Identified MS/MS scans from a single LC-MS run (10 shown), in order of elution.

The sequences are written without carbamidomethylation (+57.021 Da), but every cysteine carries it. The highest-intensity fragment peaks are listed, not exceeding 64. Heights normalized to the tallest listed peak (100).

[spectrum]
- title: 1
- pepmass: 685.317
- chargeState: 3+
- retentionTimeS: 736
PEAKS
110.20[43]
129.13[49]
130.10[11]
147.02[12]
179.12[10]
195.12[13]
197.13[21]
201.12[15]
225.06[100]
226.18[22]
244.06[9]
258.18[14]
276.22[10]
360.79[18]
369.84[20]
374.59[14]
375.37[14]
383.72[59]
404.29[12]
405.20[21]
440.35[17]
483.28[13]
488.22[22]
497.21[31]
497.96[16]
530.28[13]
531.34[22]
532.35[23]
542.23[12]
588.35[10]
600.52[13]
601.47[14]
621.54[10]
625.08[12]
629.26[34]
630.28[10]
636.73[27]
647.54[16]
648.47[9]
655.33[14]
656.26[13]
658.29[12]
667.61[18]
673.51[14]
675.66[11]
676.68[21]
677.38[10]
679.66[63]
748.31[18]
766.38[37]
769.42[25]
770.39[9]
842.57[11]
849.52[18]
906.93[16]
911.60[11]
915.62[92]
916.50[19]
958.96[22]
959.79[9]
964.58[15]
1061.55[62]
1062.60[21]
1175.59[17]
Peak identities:
110.20	imm. H
129.13	y1-H2O
147.02	y1
197.13	a2
225.06	b2
258.18	y2-H2O
276.22	y2
383.72	b6++
404.29	y3
440.35	b7++
488.22	b8-H2O++
497.21	b8++
531.34	y9++
532.35	y4
588.35	y10++
629.26	b5
630.28	b5 13C
679.66	prec-H2O+++
748.31	b6-H2O
766.38	b6
849.52	y7
915.62	y15++
958.96	y16++
964.58	y8
1061.55	y9
1062.60	y9 13C
1175.59	y10
Ranking:
* HSPFCHINPDSDDKKEK, 99%
Molecular formula: C87H132N26O30S

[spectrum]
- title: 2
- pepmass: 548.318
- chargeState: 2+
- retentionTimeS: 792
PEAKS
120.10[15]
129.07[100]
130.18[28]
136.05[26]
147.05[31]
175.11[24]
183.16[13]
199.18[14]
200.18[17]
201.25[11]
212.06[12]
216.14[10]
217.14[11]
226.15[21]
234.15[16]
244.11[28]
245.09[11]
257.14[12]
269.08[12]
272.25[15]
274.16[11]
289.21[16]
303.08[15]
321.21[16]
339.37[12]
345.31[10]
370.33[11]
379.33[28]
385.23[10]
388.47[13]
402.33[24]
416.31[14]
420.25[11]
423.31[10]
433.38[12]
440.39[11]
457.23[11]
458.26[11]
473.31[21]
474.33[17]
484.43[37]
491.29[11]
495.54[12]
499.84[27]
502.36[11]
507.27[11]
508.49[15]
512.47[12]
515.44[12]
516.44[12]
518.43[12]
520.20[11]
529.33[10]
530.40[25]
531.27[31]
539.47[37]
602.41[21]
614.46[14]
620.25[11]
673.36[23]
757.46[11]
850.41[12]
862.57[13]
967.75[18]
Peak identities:
120.10	imm. F
129.07	y1-H2O
147.05	y1
216.14	y2-H2O
217.14	y2-NH3
226.15	b2
234.15	y2
321.21	b3-H2O
339.37	b3
379.33	y7++
458.26	b4-H2O
473.31	y5
484.43	y9++
539.47	prec-H2O++
620.25	y6
757.46	y7
862.57	b8
Ranking:
* KPIHFPAASK, 98%
Molecular formula: C52H82N14O12

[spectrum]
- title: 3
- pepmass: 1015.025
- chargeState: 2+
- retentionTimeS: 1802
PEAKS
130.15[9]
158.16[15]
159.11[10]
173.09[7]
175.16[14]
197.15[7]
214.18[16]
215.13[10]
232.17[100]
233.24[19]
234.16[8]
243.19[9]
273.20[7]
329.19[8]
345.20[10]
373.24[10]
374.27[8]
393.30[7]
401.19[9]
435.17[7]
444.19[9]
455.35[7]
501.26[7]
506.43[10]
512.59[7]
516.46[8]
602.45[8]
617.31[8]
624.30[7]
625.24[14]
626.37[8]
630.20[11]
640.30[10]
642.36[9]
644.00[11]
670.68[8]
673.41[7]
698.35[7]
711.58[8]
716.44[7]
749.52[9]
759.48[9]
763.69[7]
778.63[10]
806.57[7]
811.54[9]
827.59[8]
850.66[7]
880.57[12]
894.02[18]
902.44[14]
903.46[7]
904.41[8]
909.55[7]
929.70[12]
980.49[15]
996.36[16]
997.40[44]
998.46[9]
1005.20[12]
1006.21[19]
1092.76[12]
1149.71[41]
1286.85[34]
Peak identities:
158.16	y1-NH3
175.16	y1
243.19	b2
602.45	a7
617.31	y5
630.20	b7
644.00	y12++
759.48	y7
778.63	y15++
850.66	y17++
880.57	b9
894.02	y18++
909.55	a10
929.70	y9
1006.21	prec-H2O++
1092.76	y10
1149.71	y11
1286.85	y12
Ranking:
* LESSGGVIHGYGLAASQLNR, 99%
Molecular formula: C87H141N27O29

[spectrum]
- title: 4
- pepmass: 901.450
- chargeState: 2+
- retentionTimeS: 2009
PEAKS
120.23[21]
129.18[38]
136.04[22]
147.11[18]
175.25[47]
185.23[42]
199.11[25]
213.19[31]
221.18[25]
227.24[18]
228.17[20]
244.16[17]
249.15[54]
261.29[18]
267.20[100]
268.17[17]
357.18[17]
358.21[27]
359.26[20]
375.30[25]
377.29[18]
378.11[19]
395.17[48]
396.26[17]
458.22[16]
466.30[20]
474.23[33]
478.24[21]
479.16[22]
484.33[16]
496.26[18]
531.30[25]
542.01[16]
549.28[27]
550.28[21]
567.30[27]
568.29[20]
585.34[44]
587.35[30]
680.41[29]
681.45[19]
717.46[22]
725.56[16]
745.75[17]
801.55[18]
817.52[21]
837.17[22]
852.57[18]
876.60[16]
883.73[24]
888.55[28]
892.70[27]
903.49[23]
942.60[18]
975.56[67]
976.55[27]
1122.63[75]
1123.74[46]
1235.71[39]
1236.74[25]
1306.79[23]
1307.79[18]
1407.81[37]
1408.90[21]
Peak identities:
120.23	imm. F
175.25	y1
249.15	b2-H2O
267.20	b2
359.26	y3
377.29	b3-H2O
378.11	b3-NH3
395.17	b3
396.26	b3 13C
478.24	b4-H2O
479.16	b4-NH3
496.26	b4
549.28	b5-H2O
567.30	b5
585.34	y5
680.41	b6
817.52	y7
837.17	y15++
888.55	y8
892.70	prec-H2O++
975.56	y9
976.55	y9 13C
1122.63	y10
1123.74	y10 13C
1235.71	y11
1236.74	y11 13C
1306.79	y12
1307.79	y12 13C
1407.81	y13
1408.90	y13 13C
Ranking:
* EHQTALFSATMPEAIR, 99%
Molecular formula: C78H124N22O25S

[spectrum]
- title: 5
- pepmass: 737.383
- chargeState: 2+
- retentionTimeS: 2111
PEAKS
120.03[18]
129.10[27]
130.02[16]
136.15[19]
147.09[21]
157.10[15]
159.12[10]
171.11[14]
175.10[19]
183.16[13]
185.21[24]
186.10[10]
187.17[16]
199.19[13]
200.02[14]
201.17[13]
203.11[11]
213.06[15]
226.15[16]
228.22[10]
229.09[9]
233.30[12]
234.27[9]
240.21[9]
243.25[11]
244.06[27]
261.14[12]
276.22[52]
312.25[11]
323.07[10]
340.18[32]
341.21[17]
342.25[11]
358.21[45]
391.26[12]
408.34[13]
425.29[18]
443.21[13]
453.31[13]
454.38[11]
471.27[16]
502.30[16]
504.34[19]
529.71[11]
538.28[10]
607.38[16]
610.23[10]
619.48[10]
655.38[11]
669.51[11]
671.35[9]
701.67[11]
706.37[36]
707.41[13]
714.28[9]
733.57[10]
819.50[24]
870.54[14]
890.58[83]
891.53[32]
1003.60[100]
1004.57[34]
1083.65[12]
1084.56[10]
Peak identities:
157.10	y1-H2O
175.10	y1
226.15	b2-H2O
244.06	b2
276.22	y2
340.18	b3-H2O
358.21	b3
391.26	y3
443.21	a4
453.31	b4-H2O
471.27	b4
502.30	y9++
504.34	y4
619.48	y5
655.38	b6
706.37	y6
707.41	y6 13C
819.50	y7
890.58	y8
891.53	y8 13C
1003.60	y9
1004.57	y9 13C
1083.65	b10
1084.56	b10 13C
Ranking:
* ENNIIAISDIDTR, 99%
Molecular formula: C61H104N18O24

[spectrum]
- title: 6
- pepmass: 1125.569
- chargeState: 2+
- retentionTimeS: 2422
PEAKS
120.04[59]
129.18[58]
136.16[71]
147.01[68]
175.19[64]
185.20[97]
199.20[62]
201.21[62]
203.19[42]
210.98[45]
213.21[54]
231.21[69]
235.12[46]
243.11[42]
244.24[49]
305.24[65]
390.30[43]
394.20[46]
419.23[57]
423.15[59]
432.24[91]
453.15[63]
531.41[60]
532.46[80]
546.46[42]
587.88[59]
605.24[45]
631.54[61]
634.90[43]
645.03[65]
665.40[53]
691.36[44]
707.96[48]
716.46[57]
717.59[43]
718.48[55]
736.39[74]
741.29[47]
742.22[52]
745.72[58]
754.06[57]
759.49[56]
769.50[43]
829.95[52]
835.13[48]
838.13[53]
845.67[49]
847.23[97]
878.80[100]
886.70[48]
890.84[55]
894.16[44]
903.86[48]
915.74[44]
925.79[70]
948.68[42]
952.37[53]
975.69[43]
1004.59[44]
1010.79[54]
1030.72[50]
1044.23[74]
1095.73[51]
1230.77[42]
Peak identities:
129.18	y1-H2O
136.16	imm. Y
147.01	y1
203.19	a2
213.21	b2-H2O
231.21	b2
305.24	y3
394.20	b3
419.23	y4
532.46	y5
631.54	y6
878.80	y16++
1010.79	y18++
Ranking:
* TEYTPHLDTGDYIIVINASK, 99%
Molecular formula: C101H156N24O34

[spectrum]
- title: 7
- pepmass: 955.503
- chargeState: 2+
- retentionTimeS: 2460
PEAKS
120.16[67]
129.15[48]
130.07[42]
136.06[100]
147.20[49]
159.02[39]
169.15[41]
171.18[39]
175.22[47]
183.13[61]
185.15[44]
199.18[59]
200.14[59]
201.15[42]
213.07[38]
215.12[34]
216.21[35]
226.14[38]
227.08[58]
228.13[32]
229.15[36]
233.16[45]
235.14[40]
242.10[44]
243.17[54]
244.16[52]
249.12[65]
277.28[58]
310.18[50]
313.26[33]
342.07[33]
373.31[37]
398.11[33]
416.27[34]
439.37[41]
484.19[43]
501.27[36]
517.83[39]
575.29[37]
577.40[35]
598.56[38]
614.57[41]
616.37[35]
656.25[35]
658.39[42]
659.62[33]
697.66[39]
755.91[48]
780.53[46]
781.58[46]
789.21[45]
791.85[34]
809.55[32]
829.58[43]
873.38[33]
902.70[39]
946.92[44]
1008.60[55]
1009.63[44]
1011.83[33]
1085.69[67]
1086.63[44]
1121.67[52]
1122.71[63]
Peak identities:
129.15	y1-H2O
136.06	imm. Y
147.20	y1
199.18	a2
227.08	b2
310.18	y2
439.37	y3
658.39	b6-H2O
780.53	y6
902.70	b8
946.92	prec-H2O++
1008.60	y8
1009.63	y8 13C
1121.67	y9
Ranking:
* IISM(+15.99)SQILDINNIEYK, 90%
Molecular formula: C84H140N20O28S

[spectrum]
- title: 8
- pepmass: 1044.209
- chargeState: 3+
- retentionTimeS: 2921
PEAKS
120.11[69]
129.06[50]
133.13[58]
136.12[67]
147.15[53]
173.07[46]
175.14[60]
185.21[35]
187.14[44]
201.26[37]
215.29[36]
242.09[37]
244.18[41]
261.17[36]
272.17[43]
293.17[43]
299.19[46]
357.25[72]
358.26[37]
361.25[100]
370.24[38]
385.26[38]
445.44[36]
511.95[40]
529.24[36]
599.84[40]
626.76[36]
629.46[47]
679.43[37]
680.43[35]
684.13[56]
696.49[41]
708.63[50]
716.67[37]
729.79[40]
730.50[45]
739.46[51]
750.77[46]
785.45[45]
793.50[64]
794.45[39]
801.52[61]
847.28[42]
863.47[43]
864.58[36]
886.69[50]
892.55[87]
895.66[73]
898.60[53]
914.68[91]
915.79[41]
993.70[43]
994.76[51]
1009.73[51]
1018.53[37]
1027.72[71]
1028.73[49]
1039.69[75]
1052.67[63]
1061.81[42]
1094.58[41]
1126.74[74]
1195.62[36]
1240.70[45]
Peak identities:
120.11	imm. F
147.15	y1
201.26	b2
357.25	y3
361.25	b3
629.46	y6
730.50	y7
801.52	y8
914.68	y9
915.79	y9 13C
1027.72	y10
1028.73	y10 13C
1052.67	b18++
Ranking:
* SLCVTNTEDKFTIFFDNAIIATGSKPIK, 90%
Molecular formula: C141H224N34O44S

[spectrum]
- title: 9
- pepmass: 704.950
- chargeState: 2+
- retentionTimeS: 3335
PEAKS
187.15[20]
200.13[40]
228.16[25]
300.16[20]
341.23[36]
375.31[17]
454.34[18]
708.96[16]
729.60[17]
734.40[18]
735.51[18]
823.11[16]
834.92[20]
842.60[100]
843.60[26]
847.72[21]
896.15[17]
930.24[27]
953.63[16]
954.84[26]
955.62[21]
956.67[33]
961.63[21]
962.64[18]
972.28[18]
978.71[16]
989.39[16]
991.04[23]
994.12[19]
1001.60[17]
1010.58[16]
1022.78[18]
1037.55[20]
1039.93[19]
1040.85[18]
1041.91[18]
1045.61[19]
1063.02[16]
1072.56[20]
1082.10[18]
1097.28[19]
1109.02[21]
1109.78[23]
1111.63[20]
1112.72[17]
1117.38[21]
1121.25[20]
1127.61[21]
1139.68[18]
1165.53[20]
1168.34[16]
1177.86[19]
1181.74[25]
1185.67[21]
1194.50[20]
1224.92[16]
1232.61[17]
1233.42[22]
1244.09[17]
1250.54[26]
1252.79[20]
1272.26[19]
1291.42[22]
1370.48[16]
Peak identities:
200.13	a2
228.16	b2
341.23	b3
454.34	b4
842.60	y7
843.60	y7 13C
955.62	y8
1181.74	y10
Ranking:
* NILLLPPLLFQK, 90%
Molecular formula: C70H117N15O15

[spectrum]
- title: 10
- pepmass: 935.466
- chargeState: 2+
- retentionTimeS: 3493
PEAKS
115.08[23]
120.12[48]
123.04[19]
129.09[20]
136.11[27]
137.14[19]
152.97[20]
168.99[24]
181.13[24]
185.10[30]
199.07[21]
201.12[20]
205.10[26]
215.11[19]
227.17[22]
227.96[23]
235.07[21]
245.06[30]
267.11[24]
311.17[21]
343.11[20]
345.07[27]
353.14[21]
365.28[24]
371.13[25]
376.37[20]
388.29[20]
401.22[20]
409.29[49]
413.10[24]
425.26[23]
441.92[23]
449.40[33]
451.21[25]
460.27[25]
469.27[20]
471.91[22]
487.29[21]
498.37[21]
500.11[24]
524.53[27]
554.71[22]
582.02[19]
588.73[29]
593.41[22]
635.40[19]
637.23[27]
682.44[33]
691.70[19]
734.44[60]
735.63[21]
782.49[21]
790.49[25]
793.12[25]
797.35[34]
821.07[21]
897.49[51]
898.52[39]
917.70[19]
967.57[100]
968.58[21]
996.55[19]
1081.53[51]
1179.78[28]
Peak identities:
129.09	y1-H2O
205.10	b2
409.29	y3
682.44	y5
790.49	b7
797.35	y6
967.57	y8
968.58	y8 13C
1179.78	y10
Ranking:
* FGVQCVVIGIDSWFDK, 90%
Molecular formula: C87H128N20O24S

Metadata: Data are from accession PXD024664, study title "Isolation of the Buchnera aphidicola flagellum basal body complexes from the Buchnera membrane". The biological source of the sample is Buchnera aphidicola str. APS (Acyrthosiphon pisum). Tests a procedure to isolate flagellum basal body complexes from the membrane of the aphid endosymbiont Buchnera aphidicola. Samples were taken at five successive purification steps (lysate, pH 10, first spin, third spin, final pellet) and analysed by proteomics to follow the enrichment of flagellum-related proteins. Sample conditions: strain: APS (symbiont of Acyrthosiphon pisum); material: Buchnera cells isolated from pea aphids; host: Acyrthosiphon pisum line LSR1, 4th instar. Digestion was done with trypsin. Which instrument? Orbitrap Fusion. Fragment tolerance: 0.5 m/z.